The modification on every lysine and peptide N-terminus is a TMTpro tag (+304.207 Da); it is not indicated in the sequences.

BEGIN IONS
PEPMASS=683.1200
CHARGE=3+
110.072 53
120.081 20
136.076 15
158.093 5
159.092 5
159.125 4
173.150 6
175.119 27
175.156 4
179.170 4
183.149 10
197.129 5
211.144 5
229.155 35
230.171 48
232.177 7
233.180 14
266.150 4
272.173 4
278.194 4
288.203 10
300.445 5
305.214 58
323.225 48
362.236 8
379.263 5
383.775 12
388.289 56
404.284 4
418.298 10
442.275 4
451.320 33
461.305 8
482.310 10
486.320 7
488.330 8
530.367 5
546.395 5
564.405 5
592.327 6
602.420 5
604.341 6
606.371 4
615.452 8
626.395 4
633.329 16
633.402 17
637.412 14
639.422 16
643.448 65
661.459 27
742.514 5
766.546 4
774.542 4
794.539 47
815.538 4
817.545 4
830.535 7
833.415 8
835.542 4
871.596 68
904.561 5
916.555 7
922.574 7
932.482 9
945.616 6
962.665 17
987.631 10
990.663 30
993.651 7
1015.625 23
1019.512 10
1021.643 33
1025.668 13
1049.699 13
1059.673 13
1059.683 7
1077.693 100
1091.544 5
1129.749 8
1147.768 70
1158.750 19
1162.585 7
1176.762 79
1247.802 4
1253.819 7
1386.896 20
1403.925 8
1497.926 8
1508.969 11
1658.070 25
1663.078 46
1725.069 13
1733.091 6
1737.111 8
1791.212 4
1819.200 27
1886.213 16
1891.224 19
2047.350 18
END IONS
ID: GKPVSVPLKPL 99%
Modifications: only the fixed ones
Theoretical neutral mass: 2046.3387 Da
Explained intensity: 41%
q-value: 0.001
From protein: Hydroxyacid-oxoacid transhydrogenase, mitochondrial (ADHFE1, Q8IWW8)
Residues: 171-181
Species: Homo sapiens
Neutral mass: 2046.338 Da
Cleavage: one end was not made by the enzyme
Order not fixed by the main ion series: P3-V4, P10-L11
Labelled peaks:
211.144: y2-H2O
229.155: y2
305.214: tag ion
362.236: b1
379.263: y4-NH3++
637.412: b7++
643.448: y3-H2O
661.459: y3
742.514: int. VPLK
766.546: a2
774.542: y4
794.539: b2
871.596: y5
962.665: a4
990.663: b4
1049.699: a5
1059.683: b5-H2O
1077.693: b5
1158.750: b6-H2O
1176.762: b6
1253.819: y9
1386.896: b8
1791.212: a9
1819.200: b9
2047.350: parent

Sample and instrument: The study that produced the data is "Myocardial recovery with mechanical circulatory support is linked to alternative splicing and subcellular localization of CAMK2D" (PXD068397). Sample origin: Homo sapiens. Cleaved with trypsin. Mass spectrometer: Q Exactive HF-X. Where isotope peaks gave a fragment's charge, it was converted to its singly charged m/z.